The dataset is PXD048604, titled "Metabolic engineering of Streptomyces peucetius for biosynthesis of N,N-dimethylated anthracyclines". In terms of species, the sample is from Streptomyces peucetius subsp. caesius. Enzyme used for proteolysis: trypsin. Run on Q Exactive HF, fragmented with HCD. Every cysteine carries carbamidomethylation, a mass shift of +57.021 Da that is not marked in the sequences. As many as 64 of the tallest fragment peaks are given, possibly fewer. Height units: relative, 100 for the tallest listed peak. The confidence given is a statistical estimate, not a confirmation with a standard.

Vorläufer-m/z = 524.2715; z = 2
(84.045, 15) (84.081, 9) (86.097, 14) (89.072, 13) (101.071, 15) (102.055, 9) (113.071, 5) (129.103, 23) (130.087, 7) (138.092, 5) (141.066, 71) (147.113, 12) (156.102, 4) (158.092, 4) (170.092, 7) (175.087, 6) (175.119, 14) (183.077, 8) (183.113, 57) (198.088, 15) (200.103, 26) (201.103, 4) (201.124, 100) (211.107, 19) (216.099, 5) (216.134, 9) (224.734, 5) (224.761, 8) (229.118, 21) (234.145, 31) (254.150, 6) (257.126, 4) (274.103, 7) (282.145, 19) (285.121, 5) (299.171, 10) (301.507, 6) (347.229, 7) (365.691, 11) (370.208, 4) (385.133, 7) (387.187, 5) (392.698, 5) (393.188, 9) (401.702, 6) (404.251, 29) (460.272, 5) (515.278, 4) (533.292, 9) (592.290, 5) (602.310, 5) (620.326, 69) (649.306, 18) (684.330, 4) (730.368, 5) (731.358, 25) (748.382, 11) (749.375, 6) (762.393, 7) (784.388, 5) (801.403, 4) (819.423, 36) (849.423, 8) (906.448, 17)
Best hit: EVAQSEGLSK (confidence 99%)
Modifications: none
Calculated mass: 1046.5244 Da
Bond coverage: 8 of 9
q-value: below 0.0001
Organism: Streptomyces peucetius
Observed mass: 1046.528 Da
Fragment ions: 84.045 (immonium E-H2O); 84.081 (immonium K-NH3); 86.097 (immonium L/I); 101.071 (immonium Q); 102.055 (a1); 129.103 (y1-H2O); 130.087 (y1-NH3); 147.113 (y1); 198.088 (int QS-H2O); 200.103 (int AQ); 201.124 (a2); 211.107 (b2-H2O); 216.099 (int QS); 216.134 (y2-H2O); 229.118 (b2); 234.145 (y2); 274.103 (int SEG); 282.145 (b3-H2O); 299.171 (int VAQ); 347.229 (y3); 365.691 (y7-H2O^2); 387.187 (int SEGL); 401.702 (y8-NH3^2); 404.251 (y4); 515.278 (y5-H2O); 533.292 (y5); 602.310 (y6-H2O); 620.326 (y6); 730.368 (y7-H2O); 731.358 (y7-NH3); 748.382 (y7); 801.403 (y8-H2O); 819.423 (y8)